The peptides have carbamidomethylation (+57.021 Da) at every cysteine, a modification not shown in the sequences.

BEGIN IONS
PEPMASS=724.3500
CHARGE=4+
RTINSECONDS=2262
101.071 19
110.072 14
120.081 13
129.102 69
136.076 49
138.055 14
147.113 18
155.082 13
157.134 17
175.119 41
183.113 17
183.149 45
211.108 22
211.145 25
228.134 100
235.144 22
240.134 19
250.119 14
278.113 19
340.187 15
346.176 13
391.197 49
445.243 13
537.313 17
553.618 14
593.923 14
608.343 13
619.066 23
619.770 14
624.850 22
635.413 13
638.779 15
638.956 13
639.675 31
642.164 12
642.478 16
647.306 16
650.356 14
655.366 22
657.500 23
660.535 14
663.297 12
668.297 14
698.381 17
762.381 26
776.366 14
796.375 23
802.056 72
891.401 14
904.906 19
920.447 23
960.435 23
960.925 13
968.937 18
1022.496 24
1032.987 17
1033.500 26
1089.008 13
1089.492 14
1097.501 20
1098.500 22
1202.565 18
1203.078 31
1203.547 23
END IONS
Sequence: LNYVPLEKQEEERQDGGQNESFKR as its M+1 isotope (probable)
Mods: none
Formula: C123H193N37O44
Theoretical neutral mass: 2892.4002 Da
Bonds covered: 10 of 23
Species: Homo sapiens
Precursor neutral mass: 2893.371 Da (M+1 peak)
Peak identities: {"Q immonium": 101.071, "F immonium": 120.081, "Y immonium": 136.076, "y1": 175.119, "b2-NH3": 211.108, "b2": 228.134, "internal-PLE": 340.187, "b3": 391.197, "y4": 537.313, "y6-H2O": 762.381, "y20 3+": 802.056, "y15 2+": 904.906, "y16-NH3 2+": 960.435, "y16 2+": 968.937, "y9": 1022.496, "y17 2+": 1032.987, "y18-NH3 2+": 1089.008, "y18 2+": 1097.501, "y20 2+": 1202.565}

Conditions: Material from Homo sapiens was analysed. Sample details: material: peripheral blood mononuclear cells; treatment: untreated control; extract: nuclear proteins; method: Q Exactive LC-MS/MS. Cleavage enzyme: trypsin. Fragmentation mode: HCD.